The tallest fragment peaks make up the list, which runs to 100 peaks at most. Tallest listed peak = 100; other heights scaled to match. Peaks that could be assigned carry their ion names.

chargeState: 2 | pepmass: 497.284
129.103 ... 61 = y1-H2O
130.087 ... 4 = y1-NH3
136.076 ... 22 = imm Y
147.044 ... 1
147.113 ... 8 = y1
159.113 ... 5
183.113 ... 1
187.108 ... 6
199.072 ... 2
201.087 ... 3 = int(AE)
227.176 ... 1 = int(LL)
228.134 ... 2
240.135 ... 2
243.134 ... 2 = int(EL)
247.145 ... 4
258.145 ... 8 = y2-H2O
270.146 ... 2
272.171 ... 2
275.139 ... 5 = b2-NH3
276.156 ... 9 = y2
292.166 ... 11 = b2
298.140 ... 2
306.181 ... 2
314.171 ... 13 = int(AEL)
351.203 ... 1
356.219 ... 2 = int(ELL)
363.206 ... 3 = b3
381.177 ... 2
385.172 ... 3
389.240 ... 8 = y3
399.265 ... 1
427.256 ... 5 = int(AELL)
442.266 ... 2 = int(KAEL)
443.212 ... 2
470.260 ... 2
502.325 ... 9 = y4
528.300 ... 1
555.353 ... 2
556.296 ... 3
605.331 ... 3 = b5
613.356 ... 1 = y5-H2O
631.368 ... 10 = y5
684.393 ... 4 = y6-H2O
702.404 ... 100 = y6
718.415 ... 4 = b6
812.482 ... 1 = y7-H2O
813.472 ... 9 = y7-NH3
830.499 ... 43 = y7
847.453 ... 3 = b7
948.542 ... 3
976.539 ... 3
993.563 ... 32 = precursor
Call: YKAELLEK
Confidence: 99%
Modified residues: none
Share of listed intensity explained: 88%
Cleavages seen: 7 of 7
Measured neutral mass: 992.553 Da
Order not fixed by the main ion series: none

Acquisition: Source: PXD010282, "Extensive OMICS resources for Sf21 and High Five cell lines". The study covers Spodoptera frugiperda and Trichoplusia ni. Sample conditions: strain: High Five; material: cells; extract: tryptic peptides, high pH reversed-phase prefractionated; method: MaxQuant Andromeda peak list, HCD FTMS. Digest: trypsin. Processing: isotope clusters collapsed and converted to charge 1; other peaks left as measured.